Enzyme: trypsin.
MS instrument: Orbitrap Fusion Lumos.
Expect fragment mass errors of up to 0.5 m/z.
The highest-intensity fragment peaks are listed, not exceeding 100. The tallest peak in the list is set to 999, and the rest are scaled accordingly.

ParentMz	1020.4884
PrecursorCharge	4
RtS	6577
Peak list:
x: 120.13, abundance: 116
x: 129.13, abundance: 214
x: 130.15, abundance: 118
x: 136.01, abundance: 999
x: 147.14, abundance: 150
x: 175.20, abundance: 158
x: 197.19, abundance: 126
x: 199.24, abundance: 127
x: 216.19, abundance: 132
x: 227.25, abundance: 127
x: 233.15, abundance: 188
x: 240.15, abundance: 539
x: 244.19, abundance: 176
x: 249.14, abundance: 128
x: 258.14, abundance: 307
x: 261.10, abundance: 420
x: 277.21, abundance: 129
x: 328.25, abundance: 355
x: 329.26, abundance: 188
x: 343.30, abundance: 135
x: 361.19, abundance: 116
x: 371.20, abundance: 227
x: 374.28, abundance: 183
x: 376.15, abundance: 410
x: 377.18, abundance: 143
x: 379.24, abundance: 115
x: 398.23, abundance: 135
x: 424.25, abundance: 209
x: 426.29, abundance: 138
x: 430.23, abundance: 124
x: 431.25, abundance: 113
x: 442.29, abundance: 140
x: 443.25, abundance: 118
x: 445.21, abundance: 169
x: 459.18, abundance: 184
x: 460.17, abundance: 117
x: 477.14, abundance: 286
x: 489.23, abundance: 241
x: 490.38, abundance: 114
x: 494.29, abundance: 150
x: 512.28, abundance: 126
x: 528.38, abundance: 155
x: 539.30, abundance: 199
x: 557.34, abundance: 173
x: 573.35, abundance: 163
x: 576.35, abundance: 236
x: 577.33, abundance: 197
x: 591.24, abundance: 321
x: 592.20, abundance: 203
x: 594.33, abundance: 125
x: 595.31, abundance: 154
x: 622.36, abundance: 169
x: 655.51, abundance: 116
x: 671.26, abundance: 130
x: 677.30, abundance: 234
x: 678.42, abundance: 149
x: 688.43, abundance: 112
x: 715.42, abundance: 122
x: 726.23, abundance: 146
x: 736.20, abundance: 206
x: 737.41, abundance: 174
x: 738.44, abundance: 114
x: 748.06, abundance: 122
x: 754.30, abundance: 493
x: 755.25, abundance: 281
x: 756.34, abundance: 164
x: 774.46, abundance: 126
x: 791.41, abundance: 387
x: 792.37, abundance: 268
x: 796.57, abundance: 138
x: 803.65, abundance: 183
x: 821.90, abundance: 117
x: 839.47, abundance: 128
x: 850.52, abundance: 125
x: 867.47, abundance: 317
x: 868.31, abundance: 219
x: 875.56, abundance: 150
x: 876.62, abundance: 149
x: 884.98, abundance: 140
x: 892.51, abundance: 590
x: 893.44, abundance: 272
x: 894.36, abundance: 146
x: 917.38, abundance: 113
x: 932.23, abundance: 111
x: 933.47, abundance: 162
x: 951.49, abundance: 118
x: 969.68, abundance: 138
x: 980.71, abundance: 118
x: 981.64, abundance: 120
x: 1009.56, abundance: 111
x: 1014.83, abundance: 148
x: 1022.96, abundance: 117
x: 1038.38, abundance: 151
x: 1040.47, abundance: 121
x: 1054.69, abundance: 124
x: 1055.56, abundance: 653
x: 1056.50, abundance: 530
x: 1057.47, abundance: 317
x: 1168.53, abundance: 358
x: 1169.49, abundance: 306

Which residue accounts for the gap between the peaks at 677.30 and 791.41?
The spacing of 114.11 matches asparagine (N), whose residue mass is 114.04.

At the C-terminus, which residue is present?
Lysine, symbol K.

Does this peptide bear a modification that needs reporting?
Modifications to report: none.

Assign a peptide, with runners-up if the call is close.
GSIIANMLQEHDNPFTLYPYDTNYLIYTNTSDLNK (prob. 99%)

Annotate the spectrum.
120.13: imm(F)
136.01: imm(Y)
147.14: y1
240.15: b3-H2O
258.14: b3
261.10: y2
371.20: b4
374.28: y3
424.25: b5-H2O
442.29: b5
489.23: y4
576.35: y5
655.51: b12++
677.30: y6
791.41: y7
884.98: b16++
892.51: y8
893.44: y8 iso1
1022.96: b18++
1040.47: b10-NH3
1055.56: y9
1056.50: y9 iso1
1168.53: y10
1169.49: y10 iso1

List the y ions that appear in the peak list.
y1, y2, y3, y4, y5, y6, y7, y8, y9 and y10.